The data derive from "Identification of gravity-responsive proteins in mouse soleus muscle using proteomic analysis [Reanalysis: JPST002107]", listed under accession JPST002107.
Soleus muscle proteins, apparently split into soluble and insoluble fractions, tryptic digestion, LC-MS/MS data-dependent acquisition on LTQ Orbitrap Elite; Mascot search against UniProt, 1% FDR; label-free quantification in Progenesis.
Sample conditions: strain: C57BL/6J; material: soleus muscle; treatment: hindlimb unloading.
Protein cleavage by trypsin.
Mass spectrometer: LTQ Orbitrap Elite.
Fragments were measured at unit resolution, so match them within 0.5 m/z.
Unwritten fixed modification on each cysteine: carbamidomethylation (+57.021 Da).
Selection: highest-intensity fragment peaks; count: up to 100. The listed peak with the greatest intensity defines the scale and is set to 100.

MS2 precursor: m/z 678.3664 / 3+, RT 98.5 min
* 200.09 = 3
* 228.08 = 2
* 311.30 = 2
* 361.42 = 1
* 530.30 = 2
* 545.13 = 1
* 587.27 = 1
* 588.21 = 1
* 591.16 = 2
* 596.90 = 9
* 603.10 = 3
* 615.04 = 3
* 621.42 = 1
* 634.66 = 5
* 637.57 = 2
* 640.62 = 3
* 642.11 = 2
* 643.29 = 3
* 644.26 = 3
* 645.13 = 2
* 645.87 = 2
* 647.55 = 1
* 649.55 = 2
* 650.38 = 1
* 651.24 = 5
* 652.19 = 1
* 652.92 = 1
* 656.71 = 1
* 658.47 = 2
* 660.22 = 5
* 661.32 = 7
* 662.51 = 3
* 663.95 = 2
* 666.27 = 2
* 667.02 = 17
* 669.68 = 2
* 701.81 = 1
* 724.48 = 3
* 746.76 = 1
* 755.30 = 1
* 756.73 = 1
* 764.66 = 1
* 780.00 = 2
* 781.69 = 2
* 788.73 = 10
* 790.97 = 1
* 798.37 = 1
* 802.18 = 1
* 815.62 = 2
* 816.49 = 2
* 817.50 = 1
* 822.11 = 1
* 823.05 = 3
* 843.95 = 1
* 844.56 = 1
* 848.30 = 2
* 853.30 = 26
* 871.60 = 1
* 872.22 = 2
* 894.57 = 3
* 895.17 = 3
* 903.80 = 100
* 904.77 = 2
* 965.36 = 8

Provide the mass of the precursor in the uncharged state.
The neutral mass is 2032.077 Da, from (m/z − 1.00728) × 3.

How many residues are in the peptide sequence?
Residues: 18.

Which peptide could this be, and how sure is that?
1) NLTEEM[+15.9949]AGLDEIIVKLTK (almost certain, 99%)

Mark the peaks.
a2+ 200.09; b2+ 228.08; y16-H2O+++ 596.90; y11++ 615.04; y17+++ 640.62; b12++ 667.02; y14++ 788.73; y15++ 853.30; y16-H2O++ 894.57; y16++ 903.80

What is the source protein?
Myosin-7 (Myh7, Q91Z83), residues 977 to 994.

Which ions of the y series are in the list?
y11, y14, y15, y16 and y17.

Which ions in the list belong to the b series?
b2 and b12.

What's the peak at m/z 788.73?
The annotation at m/z 788.73 is y14++, which stands for the last 14 residues (EMAGLDEIIVKLTK), charge 2+.